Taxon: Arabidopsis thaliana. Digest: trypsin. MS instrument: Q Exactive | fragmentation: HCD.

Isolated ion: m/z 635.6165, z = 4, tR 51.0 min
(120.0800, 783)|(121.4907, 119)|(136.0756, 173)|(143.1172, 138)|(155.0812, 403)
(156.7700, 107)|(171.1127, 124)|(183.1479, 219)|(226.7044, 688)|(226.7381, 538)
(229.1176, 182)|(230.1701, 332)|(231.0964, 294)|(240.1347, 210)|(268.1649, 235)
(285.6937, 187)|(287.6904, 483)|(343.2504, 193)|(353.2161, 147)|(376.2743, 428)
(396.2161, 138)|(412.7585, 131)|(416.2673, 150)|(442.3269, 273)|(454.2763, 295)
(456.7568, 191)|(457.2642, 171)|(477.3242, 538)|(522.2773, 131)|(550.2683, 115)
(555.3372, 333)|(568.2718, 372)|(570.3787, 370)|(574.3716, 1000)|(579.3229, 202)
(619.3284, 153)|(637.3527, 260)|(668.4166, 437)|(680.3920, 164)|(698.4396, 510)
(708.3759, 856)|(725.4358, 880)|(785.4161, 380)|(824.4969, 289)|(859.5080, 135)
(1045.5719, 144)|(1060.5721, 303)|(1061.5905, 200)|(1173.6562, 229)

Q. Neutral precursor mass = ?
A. 2538.437 Da [(m/z − 1.00728) × 4].

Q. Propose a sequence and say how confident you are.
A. [TMT6plex]-IVQQMTEIIPGLQGDLPTK[TMT6plex]
Reliability: 99%

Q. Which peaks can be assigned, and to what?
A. intact tag 230.17, IPG internal 268.16, y3 2+ 287.69, b1 343.25, y1 376.27, PGLQ internal 396.22, b2 442.33, TEII internal 457.26, y2 477.32, PGLQGD internal 568.27, b3 570.38, y3 574.37, y9 2+ 579.32, b4 698.44, y6 859.51

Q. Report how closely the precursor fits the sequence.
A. The calculated value is m/z 635.6197, and the resulting error is -5.0 ppm.

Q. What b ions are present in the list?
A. b1, b2, b3 and b4.

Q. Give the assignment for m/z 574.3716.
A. The m/z 574.3716 peak is y3, meaning the last 3 residues (PTK), charge 1+.